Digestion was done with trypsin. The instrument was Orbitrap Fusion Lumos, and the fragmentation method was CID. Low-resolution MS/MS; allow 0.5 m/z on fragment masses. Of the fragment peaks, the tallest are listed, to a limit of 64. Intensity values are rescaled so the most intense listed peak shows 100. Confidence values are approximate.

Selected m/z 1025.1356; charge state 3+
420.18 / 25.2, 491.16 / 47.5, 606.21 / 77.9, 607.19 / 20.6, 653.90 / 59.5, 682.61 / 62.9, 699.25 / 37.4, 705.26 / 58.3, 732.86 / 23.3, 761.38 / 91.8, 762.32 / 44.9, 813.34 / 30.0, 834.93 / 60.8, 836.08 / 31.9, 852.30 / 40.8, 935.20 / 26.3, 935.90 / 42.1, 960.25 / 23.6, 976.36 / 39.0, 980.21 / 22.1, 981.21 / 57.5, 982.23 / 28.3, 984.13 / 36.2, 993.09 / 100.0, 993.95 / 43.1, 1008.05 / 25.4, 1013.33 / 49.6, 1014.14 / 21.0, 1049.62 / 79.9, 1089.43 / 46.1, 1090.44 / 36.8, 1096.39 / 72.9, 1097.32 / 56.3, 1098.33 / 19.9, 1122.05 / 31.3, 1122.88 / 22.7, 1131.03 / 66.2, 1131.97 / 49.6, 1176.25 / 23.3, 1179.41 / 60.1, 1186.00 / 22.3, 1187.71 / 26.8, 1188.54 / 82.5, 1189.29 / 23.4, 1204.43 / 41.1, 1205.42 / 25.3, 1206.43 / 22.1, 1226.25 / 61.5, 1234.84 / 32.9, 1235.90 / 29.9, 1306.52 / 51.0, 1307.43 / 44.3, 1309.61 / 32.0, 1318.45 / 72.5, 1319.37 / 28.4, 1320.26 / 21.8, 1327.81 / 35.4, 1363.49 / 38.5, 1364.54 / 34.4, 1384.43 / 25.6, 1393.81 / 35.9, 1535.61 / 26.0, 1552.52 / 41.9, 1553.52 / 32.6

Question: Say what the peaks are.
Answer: 420.18: y3 | 491.16: y4 | 606.21: y5 | 607.19: y5 iso1 | 653.90: y11^2+ | 699.25: b5 | 705.26: y6 | 732.86: y13^2+ | 761.38: y14^2+ | 813.34: b6 | 834.93: y15^2+ | 852.30: y7 | 935.90: y18^2+ | 976.36: b7 | 993.09: y19^2+ | 1049.62: y20^2+ | 1089.43: b8 | 1090.44: b8 iso1 | 1096.39: y9 | 1097.32: y9 iso1 | 1131.03: y21^2+ | 1176.25: b21-H2O^2+ | 1187.71: y22^2+ | 1204.43: b9 | 1205.42: b9 iso1 | 1234.84: b22^2+ | 1306.52: y11 | 1307.43: y11 iso1 | 1318.45: b11 or y24^2+ | 1327.81: b24^2+ | 1363.49: y12 | 1364.54: y12 iso1 | 1535.61: b13-NH3

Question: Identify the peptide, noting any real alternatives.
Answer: FYQFLNYLDGGSFGTGPIDEFVDAMNR 99%

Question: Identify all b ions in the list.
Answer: b5, b6, b7, b8, b9, b22 and b24.

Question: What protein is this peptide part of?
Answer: Uncharacterized protein (PIBRA_LOCUS14143, A0A9P0U3F0, Pieris brassicae), residues 34 to 60 (not unique: other genes encoding it, 1).